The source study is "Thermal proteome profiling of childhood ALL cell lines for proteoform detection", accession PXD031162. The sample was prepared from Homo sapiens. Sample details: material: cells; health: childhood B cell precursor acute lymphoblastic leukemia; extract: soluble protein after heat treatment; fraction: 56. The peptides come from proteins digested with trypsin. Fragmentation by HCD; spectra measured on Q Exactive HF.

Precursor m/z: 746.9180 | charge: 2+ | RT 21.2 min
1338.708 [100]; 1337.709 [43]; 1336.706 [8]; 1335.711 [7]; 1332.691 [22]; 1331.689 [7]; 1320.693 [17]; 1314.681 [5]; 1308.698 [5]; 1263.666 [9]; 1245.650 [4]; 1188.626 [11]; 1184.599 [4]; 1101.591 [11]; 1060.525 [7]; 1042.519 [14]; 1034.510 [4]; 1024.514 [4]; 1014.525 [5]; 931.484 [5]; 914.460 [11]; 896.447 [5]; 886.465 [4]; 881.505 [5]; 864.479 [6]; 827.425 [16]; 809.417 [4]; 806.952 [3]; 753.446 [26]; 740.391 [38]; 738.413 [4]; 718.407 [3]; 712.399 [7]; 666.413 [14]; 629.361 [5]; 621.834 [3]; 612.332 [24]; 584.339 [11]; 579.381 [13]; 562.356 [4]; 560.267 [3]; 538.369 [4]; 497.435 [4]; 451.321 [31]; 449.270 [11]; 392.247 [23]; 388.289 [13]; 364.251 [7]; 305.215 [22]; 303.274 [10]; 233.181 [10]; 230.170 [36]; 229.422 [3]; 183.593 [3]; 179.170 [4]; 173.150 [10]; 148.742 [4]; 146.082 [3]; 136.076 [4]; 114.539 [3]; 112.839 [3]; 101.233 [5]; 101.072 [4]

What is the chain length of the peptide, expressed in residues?
8 amino acid residues.

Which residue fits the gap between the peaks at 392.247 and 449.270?
The difference is 57.023, which corresponds to glycine (G), residue mass 57.021.

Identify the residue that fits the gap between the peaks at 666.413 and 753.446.
That is a gap of 87.033, so it matches serine (S) (residue mass 87.032).

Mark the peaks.
451.321	y1 +K[TMTpro]
579.381	y2 +Q
666.413	y3 +S
753.446	y4 +S
881.505	y5 +Q
1101.591	y7 +GY
392.247	b1 +[TMTpro]-S
449.270	b2 +G
612.332	b3 +Y
740.391	b4 +Q
827.425	b5 +S
914.460	b6 +S
1042.519	b7 +Q
562.356	y2-NH3
864.479	y5-NH3
809.417	b5-H2O
896.447	b6-H2O
1024.514	b7-H2O
364.251	a1
584.339	a3
712.399	a4
886.465	a6
1014.525	a7
738.413	precursor-NH3^2
101.072	imm Q
136.076	imm Y
305.215	tag ion

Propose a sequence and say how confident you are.
[TMTpro]-SGYQSSQK[TMTpro] (99%)

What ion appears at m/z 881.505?
m/z 881.505 represents y5, namely the last 5 residues (QSSQK), charge 1+.

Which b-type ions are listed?
b1, b2, b3, b4, b5, b6 and b7.

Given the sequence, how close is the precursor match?
The error is +2.4 ppm, given a calculated m/z of 746.9162.

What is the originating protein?
Hepatoma-derived growth factor (HDGF, P51858), residues 98 to 105.